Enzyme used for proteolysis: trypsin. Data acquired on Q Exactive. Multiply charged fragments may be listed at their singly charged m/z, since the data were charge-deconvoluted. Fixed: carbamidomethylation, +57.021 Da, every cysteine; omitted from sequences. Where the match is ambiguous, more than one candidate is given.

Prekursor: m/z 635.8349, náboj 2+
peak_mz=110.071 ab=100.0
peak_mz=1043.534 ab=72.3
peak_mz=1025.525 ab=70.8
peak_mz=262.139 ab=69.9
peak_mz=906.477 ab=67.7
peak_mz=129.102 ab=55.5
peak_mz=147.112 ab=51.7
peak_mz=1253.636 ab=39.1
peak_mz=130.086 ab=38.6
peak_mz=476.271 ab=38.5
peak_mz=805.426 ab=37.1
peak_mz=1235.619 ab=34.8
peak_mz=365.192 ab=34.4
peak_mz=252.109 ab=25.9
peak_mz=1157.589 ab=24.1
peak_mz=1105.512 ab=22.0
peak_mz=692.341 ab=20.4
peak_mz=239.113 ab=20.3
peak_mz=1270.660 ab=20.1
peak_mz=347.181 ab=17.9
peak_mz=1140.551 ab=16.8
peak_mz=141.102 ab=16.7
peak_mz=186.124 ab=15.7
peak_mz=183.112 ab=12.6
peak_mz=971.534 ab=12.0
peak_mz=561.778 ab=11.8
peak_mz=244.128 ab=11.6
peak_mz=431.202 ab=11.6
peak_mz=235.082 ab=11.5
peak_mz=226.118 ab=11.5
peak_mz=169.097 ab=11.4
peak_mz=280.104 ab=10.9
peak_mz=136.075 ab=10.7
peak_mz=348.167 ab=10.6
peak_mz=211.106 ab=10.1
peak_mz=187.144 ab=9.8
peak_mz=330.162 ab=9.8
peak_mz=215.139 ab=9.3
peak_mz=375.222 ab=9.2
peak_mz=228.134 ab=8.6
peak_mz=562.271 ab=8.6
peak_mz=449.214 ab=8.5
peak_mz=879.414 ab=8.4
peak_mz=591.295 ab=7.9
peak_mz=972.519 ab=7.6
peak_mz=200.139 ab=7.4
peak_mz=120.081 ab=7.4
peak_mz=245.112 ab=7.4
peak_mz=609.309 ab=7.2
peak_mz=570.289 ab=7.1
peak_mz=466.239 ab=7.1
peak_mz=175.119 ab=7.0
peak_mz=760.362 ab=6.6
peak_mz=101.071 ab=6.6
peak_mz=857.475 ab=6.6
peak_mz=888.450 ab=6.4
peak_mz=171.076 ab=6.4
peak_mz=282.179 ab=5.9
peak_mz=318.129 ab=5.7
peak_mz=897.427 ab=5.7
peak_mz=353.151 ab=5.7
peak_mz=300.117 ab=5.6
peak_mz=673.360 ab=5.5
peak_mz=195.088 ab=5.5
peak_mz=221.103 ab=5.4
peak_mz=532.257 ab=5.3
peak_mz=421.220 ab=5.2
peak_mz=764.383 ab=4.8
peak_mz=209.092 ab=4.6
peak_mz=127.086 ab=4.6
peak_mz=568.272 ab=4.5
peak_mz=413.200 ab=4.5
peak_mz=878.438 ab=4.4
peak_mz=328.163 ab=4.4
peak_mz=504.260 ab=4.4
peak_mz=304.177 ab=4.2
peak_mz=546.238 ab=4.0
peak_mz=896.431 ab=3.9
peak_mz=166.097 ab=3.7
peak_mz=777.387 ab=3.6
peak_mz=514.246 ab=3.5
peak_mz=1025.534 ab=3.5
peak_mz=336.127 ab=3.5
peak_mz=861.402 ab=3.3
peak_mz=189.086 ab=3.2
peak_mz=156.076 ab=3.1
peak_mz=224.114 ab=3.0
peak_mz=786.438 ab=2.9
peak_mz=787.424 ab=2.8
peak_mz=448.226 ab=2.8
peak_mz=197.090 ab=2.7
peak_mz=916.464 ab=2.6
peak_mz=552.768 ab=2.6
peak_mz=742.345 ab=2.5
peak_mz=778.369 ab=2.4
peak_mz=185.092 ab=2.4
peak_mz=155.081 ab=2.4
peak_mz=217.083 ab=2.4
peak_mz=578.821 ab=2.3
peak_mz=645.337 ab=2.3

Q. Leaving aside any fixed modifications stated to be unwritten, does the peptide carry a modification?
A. None to report.

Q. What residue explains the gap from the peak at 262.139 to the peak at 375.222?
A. The step is 113.083; leucine or isoleucine (L/I) has residue mass 113.084 and matches it.

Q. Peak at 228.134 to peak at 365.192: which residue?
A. The peaks are 137.058 apart, matching histidine (H) with residue mass 137.059.

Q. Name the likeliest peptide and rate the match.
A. INHTLTDTLDK (prob. 99%)

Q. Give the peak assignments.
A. [(147.112, "y1"), (262.139, "y2"), (375.222, "y3"), (476.271, "y4"), (591.295, "y5"), (692.341, "y6"), (805.426, "y7"), (906.477, "y8"), (1043.534, "y9"), (1157.589, "y10"), (228.134, "b2"), (365.192, "b3"), (466.239, "b4"), (129.102, "y1-H2O"), (130.086, "y1-NH3"), (244.128, "y2-H2O"), (245.112, "y2-NH3"), (787.424, "y7-H2O"), (1025.525, "y9-H2O"), (1140.551, "y10-NH3"), (570.289, "y10-H2O 2+"), (211.106, "b2-NH3"), (347.181, "b3-H2O"), (348.167, "b3-NH3"), (448.226, "b4-H2O"), (449.214, "b4-NH3"), (777.387, "b7-H2O"), (778.369, "b7-NH3"), (878.438, "b8-H2O"), (879.414, "b8-NH3"), (200.139, "a2"), (1270.660, "precursor"), (187.144, "int(TL-CO)"), (189.086, "int(TD-CO)"), (215.139, "int(TL)"), (217.083, "int(TD)"), (221.103, "int(HT-H2O)"), (224.114, "int(NH-CO)"), (239.113, "int(HT)"), (252.109, "int(NH)"), (300.117, "int(TDT-H2O)"), (318.129, "int(TDT)"), (330.162, "int(LTD)"), (110.071, "imm H")]

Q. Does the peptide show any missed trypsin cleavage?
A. No, none.

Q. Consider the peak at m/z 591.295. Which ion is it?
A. That's y5 at m/z 591.295, in other words the last 5 residues (DTLDK), charge 1+.

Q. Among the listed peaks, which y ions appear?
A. y1, y2, y3, y4, y5, y6, y7, y8, y9 and y10.